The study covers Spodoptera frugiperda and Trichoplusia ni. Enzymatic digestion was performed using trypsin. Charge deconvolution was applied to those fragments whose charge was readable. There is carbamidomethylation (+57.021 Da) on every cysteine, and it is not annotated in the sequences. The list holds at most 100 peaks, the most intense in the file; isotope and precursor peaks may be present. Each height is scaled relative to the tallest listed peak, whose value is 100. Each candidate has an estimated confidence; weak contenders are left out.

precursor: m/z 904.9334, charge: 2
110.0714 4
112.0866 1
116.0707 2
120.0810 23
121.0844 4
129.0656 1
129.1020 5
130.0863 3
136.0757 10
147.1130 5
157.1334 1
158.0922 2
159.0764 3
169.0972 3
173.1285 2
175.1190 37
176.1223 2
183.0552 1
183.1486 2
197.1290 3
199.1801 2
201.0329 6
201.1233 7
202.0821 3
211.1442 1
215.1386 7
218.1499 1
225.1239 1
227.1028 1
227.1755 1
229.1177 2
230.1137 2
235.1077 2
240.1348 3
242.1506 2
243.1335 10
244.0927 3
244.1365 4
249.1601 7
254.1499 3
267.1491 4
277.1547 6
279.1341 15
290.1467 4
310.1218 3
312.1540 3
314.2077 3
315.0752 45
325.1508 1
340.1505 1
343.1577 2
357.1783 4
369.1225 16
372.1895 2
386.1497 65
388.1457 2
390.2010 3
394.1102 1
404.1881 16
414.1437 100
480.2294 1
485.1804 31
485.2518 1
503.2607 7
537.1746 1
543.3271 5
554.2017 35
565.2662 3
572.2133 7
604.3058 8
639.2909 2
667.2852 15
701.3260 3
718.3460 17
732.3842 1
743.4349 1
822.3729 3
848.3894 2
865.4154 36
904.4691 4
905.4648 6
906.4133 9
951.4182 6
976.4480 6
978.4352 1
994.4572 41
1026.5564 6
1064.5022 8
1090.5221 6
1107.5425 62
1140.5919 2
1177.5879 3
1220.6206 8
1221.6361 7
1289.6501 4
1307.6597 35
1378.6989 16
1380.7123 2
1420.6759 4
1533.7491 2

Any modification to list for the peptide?
Modifications to report: none.

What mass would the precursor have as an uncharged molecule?
1807.852 Da, the result of (m/z minus 1.00728) times 2.

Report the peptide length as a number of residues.
Length: 16 residues.

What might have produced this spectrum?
{"CGNVASILEFNTVNDR": 0.99}

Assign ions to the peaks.
112.0866: imm(R-17)
120.0810: imm(F)
121.0844: imm(F) 13C
158.0922: y1-17
159.0764: AS internal
173.1285: SI-28 internal
175.1190: y1
176.1223: y1 13C
199.1801: IL-28 internal
201.1233: SI internal
215.1386: LE-28 internal
225.1239: LE-18 internal
227.1755: IL internal
243.1335: LE internal
244.1365: LE internal 13C
290.1467: y2
314.2077: SIL internal
315.0752: b3-17
372.1895: NVAS internal
390.2010: LEF internal
404.1881: y3
414.1437: b4-17
485.1804: b5-17
485.2518: y4-18
503.2607: y4
572.2133: b6-17
604.3058: y5
701.3260: y6-17
718.3460: y6
848.3894: y7-17
865.4154: y7
976.4480: y8-18
994.4572: y8
1090.5221: y9-17
1107.5425: y9
1220.6206: y10
1289.6501: y11-18
1307.6597: y11
1378.6989: y12

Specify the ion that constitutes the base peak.
mz=414.1437; ion=b4-17; description=the first 4 residues (CGNV), charge 1+ after loss of ammonia

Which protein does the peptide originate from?
Serine/threonine-protein phosphatase (LOC118262339, A0A2H1X0P5, Spodoptera frugiperda), residues 263 to 278; the same sequence is also encoded elsewhere (other genes: 1).

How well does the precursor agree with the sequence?
Theoretical m/z = 904.9334, thus error = 0.0 ppm.